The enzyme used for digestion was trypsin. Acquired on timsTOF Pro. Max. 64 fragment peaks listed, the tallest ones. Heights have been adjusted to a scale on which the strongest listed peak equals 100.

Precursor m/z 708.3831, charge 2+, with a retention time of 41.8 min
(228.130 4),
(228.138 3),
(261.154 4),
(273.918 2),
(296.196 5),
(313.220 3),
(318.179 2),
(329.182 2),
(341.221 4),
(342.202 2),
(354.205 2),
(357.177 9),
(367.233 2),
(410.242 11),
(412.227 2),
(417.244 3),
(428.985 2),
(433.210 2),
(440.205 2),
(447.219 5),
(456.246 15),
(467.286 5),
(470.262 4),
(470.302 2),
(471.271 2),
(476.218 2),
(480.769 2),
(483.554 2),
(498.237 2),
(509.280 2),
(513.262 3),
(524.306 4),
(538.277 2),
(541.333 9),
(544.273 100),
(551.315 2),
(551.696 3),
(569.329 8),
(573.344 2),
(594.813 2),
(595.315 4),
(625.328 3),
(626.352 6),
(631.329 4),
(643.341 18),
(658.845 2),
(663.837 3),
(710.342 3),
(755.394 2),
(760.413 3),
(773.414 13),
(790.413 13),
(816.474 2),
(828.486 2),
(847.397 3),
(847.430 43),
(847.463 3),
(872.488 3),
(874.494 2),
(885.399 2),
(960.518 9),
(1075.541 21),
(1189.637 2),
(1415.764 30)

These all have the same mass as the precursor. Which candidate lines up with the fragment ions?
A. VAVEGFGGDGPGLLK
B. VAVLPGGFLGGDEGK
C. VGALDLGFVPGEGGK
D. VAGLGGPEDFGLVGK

It's C: VGALDLGFVPGEGGK. Ion types: b and y; matched: 5 for A, 2 for B, 19 for C and 6 for D.

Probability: 99%
Peak labels: 228.138 [b3], 261.154 [y3], 318.179 [internal-LGF], 341.221 [b4], 342.202 [internal-LDL], 357.177 [internal-GALD], 433.210 [internal-DLGF], 447.219 [y5], 456.246 [b5], 480.769 [y10²⁺], 538.277 [y11²⁺], 541.333 [a6], 544.273 [y6], 551.315 [b6-H2O], 569.329 [b6], 594.813 [y12²⁺], 625.328 [y7-H2O], 626.352 [b7], 643.341 [y7], 658.845 [y14²⁺], 773.414 [b8], 790.413 [y8], 847.430 [y9], 872.488 [b9], 960.518 [y10], 1075.541 [y11]